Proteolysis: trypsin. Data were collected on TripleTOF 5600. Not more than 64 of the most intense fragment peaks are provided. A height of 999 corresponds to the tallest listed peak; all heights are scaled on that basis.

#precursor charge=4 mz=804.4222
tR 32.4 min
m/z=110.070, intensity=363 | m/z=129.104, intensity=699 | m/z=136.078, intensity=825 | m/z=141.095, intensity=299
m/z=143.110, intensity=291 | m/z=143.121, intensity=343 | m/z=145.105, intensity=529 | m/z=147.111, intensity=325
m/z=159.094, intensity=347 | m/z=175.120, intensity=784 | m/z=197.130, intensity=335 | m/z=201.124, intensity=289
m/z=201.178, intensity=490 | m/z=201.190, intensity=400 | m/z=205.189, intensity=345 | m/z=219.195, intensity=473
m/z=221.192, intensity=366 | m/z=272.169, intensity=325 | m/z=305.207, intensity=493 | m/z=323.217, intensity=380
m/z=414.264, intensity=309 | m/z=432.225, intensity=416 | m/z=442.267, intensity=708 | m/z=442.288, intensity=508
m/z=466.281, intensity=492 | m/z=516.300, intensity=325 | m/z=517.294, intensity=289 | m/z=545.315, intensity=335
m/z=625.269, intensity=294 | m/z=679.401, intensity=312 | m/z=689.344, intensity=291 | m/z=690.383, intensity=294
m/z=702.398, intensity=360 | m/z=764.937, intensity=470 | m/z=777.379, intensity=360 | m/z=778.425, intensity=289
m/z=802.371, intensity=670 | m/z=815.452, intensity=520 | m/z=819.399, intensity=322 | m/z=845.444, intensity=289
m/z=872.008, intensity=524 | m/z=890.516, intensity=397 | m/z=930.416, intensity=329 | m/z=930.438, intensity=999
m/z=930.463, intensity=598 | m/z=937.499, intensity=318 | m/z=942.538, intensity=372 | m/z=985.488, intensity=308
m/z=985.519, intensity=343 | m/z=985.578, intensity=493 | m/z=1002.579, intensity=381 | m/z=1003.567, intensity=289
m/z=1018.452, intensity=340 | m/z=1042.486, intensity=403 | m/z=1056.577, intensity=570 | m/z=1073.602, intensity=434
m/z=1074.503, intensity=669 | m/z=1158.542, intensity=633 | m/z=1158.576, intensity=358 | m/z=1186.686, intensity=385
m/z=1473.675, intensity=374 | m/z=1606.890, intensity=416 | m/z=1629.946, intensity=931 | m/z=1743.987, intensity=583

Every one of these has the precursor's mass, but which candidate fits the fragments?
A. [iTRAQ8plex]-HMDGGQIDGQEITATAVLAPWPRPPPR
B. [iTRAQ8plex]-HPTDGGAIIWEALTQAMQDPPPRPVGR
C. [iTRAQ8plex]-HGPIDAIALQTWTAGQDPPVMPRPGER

A, namely [iTRAQ8plex]-HMDGGQIDGQEITATAVLAPWPRPPPR. b and y ions that find a matching peak: 14 for A, 2 for B and 2 for C.

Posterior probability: 99%
Ions assigned: H immonium (110.070); W immonium (159.094); y1 (175.120); y2 (272.169); b1 (442.267); y4 (466.281); a2 (545.315); y6-NH3 (702.398); y14++ (764.937); b5 (802.371); y15++ (815.452); y16++ (872.008); b6 (930.438); y8-NH3 (985.519); y8 (1002.579); y9-NH3 (1056.577); y9 (1073.602); b8 (1158.542); y10 (1186.686); y15 (1629.946)